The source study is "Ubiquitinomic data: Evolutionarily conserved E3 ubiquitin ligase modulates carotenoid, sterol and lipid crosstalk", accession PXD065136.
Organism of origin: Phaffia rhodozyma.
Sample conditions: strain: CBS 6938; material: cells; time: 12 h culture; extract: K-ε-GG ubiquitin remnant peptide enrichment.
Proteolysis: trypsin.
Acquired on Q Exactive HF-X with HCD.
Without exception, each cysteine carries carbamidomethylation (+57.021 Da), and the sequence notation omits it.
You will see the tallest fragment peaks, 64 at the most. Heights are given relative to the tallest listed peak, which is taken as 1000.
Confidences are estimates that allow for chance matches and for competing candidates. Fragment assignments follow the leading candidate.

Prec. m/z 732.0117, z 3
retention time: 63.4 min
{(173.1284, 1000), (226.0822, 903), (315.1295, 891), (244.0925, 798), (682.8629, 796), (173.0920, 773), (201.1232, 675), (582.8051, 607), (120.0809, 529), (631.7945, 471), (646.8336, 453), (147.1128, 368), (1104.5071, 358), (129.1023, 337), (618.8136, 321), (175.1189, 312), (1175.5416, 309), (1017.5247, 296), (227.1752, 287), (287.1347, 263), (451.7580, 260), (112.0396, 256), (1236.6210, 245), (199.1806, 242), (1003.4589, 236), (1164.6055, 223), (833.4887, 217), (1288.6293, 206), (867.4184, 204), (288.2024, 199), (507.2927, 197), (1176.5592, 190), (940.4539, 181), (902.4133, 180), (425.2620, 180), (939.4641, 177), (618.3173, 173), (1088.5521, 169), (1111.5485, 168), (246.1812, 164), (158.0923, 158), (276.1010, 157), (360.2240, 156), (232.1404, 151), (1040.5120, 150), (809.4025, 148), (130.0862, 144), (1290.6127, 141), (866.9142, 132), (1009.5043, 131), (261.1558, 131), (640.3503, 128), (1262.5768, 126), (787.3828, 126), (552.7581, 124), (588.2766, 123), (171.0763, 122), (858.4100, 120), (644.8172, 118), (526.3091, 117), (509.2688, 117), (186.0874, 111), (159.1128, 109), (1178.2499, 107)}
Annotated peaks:
- y1, 175.1189
- y2, 288.2024
- y3, 425.2620
- y4, 526.3091
- y5, 640.3503
- y6, 787.3828
- y7, 902.4133
- y8, 1003.4589
- y9, 1104.5071
- y9++, 552.7581
- y10, 1175.5416
- y10++, 588.2766
- y11, 1288.6293
- y11++, 644.8172
- y13++, 809.4025
- y14++, 866.9142
- y15++, 940.4539
- b2, 244.0925
- b3, 315.1295
- y1-NH3, 158.0923
- y8-CH4SO, 939.4641
- y9-CH4SO, 1040.5120
- y10-CH4SO, 1111.5485
- y14-NH3++, 858.4100
- b2-H2O, 226.0822
- a3, 287.1347
- imm(F), 120.0809
- y14++ isotope, 867.4184
First choice: [Acetyl]-SNAFDSK[GG]LATTDM[Oxidation]NTHLR, very strong, 99%
Mods: acetylation on the N-terminus, a diglycine remnant of ubiquitin on K7 and oxidation on M13; Calculated monoisotopic mass: 2193.0120 Da; Error: +0.6 ppm; Bonds covered: 15 of 17; Order not shown by the fragments: S1-N2, S6-K7